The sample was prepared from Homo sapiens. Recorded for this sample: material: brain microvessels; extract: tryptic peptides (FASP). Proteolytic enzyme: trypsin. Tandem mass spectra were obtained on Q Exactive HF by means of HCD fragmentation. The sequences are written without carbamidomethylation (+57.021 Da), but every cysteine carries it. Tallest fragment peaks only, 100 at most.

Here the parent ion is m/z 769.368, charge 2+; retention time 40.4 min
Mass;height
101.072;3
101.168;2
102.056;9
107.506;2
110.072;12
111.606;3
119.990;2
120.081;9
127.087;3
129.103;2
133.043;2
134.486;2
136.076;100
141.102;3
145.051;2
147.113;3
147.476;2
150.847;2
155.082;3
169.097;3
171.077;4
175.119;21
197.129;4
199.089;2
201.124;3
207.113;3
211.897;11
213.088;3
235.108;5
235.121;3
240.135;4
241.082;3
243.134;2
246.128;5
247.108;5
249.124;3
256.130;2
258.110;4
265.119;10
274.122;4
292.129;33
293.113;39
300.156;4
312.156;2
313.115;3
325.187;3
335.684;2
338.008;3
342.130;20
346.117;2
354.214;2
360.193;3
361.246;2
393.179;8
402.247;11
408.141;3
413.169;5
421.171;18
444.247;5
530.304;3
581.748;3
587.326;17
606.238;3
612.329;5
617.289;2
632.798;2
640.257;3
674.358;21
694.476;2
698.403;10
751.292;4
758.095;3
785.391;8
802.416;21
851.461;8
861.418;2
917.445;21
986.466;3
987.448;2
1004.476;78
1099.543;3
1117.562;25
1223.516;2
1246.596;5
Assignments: a2 = 101.072, imm(E) = 102.056, imm(Y) = 136.076, y1 = 175.119, int IS = 201.124, int AY-CO = 207.113, int AY = 235.108, int EI = 243.134, int YE-CO = 265.119, b3-H2O = 274.122, b3 = 292.129, int YE = 293.113, a4 = 393.179, y4 = 402.247, b4 = 421.171, y6 = 530.304, y7 = 587.326, y8 = 674.358, y9-NH3 = 785.391, y9 = 802.416, y10 = 917.445, y11-H2O = 986.466, y11-NH3 = 987.448, y11 = 1004.476, y12-H2O = 1099.543, y12 = 1117.562, y13 = 1246.596
Suggested sequence: GAYEISDQSGGAGGLR (confidence 99%)
Mods: none; Monoisotopic mass: 1536.7168 Da; Bond coverage: 10 of 15; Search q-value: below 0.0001; Protein match: Transmembrane emp24 domain-containing protein 10 (TMED10, P49755); Position in protein: 56-71; Species: Homo sapiens; Neutral mass: 1536.721 Da; Specificity: one end was not made by the enzyme